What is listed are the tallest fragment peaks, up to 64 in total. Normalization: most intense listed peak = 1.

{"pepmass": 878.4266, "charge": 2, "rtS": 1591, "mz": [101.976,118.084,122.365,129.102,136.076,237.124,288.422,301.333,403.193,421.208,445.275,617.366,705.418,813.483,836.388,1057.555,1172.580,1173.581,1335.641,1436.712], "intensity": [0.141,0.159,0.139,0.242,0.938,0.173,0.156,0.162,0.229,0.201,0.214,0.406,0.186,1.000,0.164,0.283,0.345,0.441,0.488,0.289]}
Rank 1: VGYTYDDEPVTAGQLK
Certainty: fairly confident
PTMs: none; Monoisotopic mass: 1754.8363 Da; Bond coverage: 6 of 15; Precursor neutral mass: 1754.839 Da; Termini: one end was not made by the enzyme; Stretches of unproven order: V1-T4, D7-E8, P9-V10, T11-A12, G13-K16
Explained peaks: 813.483 = y8, 136.076 = imm Y, 1335.641 = y12, 1173.581 = y11 iso1, 617.366 = y6, 1172.580 = y11, 1057.555 = y10, 129.102 = a2, 403.193 = b4-H2O, 445.275 = y4, 421.208 = b4

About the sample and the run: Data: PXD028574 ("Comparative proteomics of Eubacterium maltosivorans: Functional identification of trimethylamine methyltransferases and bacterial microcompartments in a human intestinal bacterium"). Taxon: Eubacterium maltosivorans. Sample details: material: cells; medium: basal medium with 2.5 g/L peptone and 2.5 g/L yeast extract; time: late exponential phase. The protein sample was treated with trypsin for digestion. Note that the data were acquired on Orbitrap Exploris 480 with HCD fragmentation.